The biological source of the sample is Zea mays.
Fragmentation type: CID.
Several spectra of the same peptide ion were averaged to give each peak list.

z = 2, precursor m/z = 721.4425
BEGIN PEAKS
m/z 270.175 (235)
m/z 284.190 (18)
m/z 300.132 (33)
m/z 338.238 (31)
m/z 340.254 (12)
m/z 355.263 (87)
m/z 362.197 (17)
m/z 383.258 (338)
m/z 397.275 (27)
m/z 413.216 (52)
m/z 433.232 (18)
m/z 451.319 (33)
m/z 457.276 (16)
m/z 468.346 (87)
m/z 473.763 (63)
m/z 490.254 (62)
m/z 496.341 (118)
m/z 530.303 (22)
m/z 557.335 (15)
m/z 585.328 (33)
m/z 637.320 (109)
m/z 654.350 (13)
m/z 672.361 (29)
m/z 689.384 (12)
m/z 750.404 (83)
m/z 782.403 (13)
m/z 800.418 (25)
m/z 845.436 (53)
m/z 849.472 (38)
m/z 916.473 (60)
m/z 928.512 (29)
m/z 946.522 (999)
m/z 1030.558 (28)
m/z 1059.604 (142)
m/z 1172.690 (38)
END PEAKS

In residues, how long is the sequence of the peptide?
It contains 14 residues.

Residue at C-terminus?
K (lysine).

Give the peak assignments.
ion	m/z
y3	362.197
y4	433.232
y5	490.254
y6	637.320
y7	750.404
y8	849.472
y9	946.522
y9++	473.763
y10	1059.604
y10++	530.303
y11	1172.690
b3	270.175
b4	383.258
b5	496.341
y9-H2O	928.512
a4	355.263
a5	468.346
int(LLI)	340.254
int(PVIF)	457.276
int(PVIFGA)	585.328

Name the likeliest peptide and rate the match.
GVLLIPVIFGASQK [99%]